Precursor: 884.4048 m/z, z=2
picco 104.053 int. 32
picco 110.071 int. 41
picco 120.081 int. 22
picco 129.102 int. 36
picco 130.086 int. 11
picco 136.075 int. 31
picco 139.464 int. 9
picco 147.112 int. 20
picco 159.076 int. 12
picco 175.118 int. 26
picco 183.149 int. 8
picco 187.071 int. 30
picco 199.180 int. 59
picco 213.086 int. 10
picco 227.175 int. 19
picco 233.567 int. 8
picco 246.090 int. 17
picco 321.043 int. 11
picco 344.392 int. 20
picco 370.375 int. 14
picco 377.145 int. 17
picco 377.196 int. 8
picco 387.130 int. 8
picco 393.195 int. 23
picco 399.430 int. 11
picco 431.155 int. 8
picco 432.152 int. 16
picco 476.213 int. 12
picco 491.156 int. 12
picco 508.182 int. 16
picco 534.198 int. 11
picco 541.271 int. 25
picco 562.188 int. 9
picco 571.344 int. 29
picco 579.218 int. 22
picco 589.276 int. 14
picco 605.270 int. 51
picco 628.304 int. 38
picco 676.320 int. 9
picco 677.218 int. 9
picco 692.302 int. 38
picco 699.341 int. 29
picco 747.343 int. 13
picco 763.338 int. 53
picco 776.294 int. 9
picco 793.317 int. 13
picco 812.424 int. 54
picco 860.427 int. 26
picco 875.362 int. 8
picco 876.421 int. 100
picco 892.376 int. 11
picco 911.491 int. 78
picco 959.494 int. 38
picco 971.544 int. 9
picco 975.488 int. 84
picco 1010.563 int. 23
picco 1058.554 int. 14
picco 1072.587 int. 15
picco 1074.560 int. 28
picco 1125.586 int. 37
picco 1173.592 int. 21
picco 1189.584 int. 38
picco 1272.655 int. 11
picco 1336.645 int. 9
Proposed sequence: GEMNFDVVIASPDAM(ox)R, 0.99
Modifications: oxidation on M15; Precursor mass error: -1.0 ppm; Cleavages seen: 11 of 15; Neutral mass: 1766.795 Da; Residues whose order the peaks leave open: G1-E2, M3-N4, P12-D13, A14-M15
Peak identities: y1 175.12, y3 393.20, y5 605.27, y6 692.30, y7 763.34, y8 876.42, y9 975.49, y10 1074.56, y11 1189.58, y12 1336.65, b2 187.07, b4 432.15, b5 579.22, b7 793.32, b8 892.38, y5-CH4SO 541.27, y6-CH4SO 628.30, y7-CH4SO 699.34, y8-CH4SO 812.42, y9-CH4SO 911.49, y10-CH4SO 1010.56, y11-CH4SO 1125.59, y12-CH4SO 1272.66, b5-NH3 562.19, b6-NH3 677.22, b7-NH3 776.29, b8-NH3 875.36, a2 159.08, internal-PD 213.09, internal-MN 246.09, internal-NFD 377.15, internal-PDAM(ox) 431.16, internal-NFDV 476.21, internal-MNFD 508.18, imm M 104.05, imm F 120.08

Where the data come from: Conditions of this sample: material: cell-free expression reaction (PURE system); time: 16 h at 37 °C; extract: tryptic digest. Digestion: trypsin. Recorded on Q Exactive.